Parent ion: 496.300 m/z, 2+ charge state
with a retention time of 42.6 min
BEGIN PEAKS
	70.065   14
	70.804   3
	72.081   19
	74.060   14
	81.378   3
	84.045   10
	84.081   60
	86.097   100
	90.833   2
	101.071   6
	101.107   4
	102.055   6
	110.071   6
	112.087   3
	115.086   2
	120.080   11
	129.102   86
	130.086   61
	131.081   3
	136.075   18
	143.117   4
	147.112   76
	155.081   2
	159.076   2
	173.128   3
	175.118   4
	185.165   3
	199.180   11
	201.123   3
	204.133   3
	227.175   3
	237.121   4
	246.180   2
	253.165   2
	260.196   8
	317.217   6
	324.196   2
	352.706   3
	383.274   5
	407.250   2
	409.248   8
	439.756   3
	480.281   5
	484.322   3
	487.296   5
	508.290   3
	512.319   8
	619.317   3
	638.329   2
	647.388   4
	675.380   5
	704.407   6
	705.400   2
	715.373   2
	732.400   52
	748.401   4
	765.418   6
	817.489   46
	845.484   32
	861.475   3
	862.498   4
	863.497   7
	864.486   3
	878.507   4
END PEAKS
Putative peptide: LLREYGLK
P(correct): 99%
PTMs: none
Formula: C46H78N12O12
Theoretical neutral mass: 990.5862 Da
Intensity explained: 81%
Bonds covered: 7 of 7
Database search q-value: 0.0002
Precursor neutral mass: 990.585 Da
Fragment matches:
BEGIN PEAKS
	70.065   14 "none"
	70.804   3 "none"
	72.081   19 "none"
	74.060   14 "none"
	81.378   3 "none"
	84.045   10 "Imm-E-H2O"
	84.081   60 "Imm-K-NH3"
	86.097   100 "Imm-L/I"
	90.833   2 "none"
	101.071   6 "none"
	101.107   4 "Imm-K"
	102.055   6 "Imm-E"
	110.071   6 "none"
	112.087   3 "Imm-R-NH3"
	115.086   2 "none"
	120.080   11 "none"
	129.102   86 "y1-H2O"
	130.086   61 "y1-NH3"
	131.081   3 "none"
	136.075   18 "Imm-Y"
	143.117   4 "none"
	147.112   76 "y1"
	155.081   2 "none"
	159.076   2 "none"
	173.128   3 "none"
	175.118   4 "none"
	185.165   3 "none"
	199.180   11 "a2"
	201.123   3 "none"
	204.133   3 "none"
	227.175   3 "b2"
	237.121   4 "none"
	246.180   2 "none"
	253.165   2 "none"
	260.196   8 "y2"
	317.217   6 "y3"
	324.196   2 "none"
	352.706   3 "none"
	383.274   5 "b3"
	407.250   2 "none"
	409.248   8 "none"
	439.756   3 "y7^2"
	480.281   5 "y4"
	484.322   3 "a4"
	487.296   5 "precursor-H2O^2"
	508.290   3 "none"
	512.319   8 "b4"
	619.317   3 "none"
	638.329   2 "none"
	647.388   4 "a5"
	675.380   5 "b5"
	704.407   6 "a6"
	705.400   2 "none"
	715.373   2 "b6-NH3"
	732.400   52 "b6"
	748.401   4 "y6-NH3"
	765.418   6 "y6"
	817.489   46 "a7"
	845.484   32 "b7"
	861.475   3 "y7-NH3"
	862.498   4 "none"
	863.497   7 "none"
	864.486   3 "none"
	878.507   4 "y7"
END PEAKS

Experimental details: The digestion used trypsin. Data were collected with HCD fragmentation on Q Exactive Plus.